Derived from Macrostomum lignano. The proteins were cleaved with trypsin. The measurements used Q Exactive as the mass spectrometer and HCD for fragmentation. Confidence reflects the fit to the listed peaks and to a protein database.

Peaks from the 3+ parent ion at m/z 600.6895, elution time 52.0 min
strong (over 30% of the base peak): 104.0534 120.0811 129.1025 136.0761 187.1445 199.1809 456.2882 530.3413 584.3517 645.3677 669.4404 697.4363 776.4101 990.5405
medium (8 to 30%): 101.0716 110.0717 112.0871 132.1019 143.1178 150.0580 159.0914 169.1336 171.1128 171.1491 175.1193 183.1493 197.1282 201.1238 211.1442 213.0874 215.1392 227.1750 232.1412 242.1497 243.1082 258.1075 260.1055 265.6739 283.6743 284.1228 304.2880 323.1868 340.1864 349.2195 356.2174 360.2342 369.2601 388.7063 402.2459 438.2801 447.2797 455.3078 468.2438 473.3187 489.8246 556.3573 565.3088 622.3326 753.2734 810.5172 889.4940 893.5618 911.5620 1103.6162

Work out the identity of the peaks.
* 101.0716 = imm(Q)
* 104.0534 = imm(M)
* 112.0871 = imm(R-NH3)
* 143.1178 = GL-CO internal
* 171.1128 = GL internal
* 175.1193 = y1+
* 187.1445 = LT-CO internal
* 197.1282 = LT-H2O internal
* 199.1809 = LL-CO internal
* 215.1392 = LT internal
* 227.1750 = LL internal
* 232.1412 = y2+
* 242.1497 = QL internal
* 265.6739 = y5++
* 283.6743 = b5-H2O++
* 323.1868 = y6++
* 349.2195 = b6++
* 360.2342 = y3+
* 369.2601 = b3+
* 388.7063 = y7++
* 438.2801 = b4-H2O+
* 447.2797 = b8-H2O++
* 455.3078 = y4-H2O+
* 456.2882 = b4+
* 473.3187 = y4+
* 530.3413 = y5+
* 556.3573 = a5+
* 584.3517 = b5+
* 645.3677 = y6+
* 669.4404 = a6+
* 697.4363 = b6+
* 776.4101 = y7+
* 810.5172 = b7+
* 889.4940 = y8+
* 893.5618 = b8-H2O+
* 911.5620 = b8+
* 990.5405 = y9+
* 1103.6162 = y10+

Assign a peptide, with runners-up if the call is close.
RIVSQLLTLMDGLKGR (confidence 99%)

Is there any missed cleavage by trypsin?
2 left uncut: after R1 and K14.

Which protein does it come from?
vesicle-fusing ATPase (A0A1I8IKM7), residues 1027 to 1042 (shared; other genes: 9).

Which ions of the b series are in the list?
b3, b4, b5, b6, b7 and b8.

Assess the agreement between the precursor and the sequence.
Taking 600.6890 as the calculated m/z, the error equals +0.9 ppm.